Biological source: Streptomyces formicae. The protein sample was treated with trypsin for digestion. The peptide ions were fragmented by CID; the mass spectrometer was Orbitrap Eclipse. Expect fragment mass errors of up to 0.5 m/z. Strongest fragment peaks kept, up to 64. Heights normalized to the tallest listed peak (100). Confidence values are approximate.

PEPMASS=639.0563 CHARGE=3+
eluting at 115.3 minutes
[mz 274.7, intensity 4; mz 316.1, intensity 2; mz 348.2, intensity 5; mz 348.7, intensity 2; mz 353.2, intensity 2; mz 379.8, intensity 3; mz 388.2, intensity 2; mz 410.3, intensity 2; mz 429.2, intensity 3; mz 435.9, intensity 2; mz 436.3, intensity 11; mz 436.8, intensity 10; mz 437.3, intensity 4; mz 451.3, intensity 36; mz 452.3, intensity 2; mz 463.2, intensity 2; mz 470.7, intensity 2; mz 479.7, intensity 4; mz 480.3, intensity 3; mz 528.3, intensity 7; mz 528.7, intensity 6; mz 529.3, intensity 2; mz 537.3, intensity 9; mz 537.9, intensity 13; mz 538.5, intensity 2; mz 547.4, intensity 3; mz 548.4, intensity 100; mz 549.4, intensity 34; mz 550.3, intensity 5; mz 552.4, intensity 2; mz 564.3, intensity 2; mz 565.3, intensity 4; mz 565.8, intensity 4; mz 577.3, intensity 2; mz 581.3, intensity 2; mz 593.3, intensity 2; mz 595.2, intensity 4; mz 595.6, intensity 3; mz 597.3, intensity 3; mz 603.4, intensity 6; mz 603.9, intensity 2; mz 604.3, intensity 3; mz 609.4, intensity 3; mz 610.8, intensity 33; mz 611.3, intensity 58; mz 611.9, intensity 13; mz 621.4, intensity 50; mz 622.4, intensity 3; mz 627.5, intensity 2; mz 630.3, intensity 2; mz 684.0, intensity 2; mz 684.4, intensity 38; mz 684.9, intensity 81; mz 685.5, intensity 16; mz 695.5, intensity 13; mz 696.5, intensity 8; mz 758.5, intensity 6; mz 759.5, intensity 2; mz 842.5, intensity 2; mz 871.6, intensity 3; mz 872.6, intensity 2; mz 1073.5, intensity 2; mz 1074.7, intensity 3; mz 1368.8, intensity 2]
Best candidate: (+304.21)-GIVALLSDFFPK(+304.21)
How sure: 99%
Modifications: a TMTpro tag on the N-terminus and a TMTpro tag on K12 | Calculated monoisotopic mass: 1914.1476 Da | Residues whose order the peaks leave open: G1-L5, S7-D8
Labelled peaks: 348.2 [y3^2] | 436.3 [b6^2] | 451.3 [y1] | 452.3 [y1 iso1] | 528.3 [b8-H2O^2] | 537.3 [b8^2] | 548.4 [y2] | 549.4 [y2 iso1] | 611.3 [b9^2] | 684.4 [b10^2] | 695.5 [y3] | 696.5 [y3 iso1] | 758.5 [b5] | 759.5 [b5 iso1] | 842.5 [y4] | 871.6 [b6] | 872.6 [b6 iso1]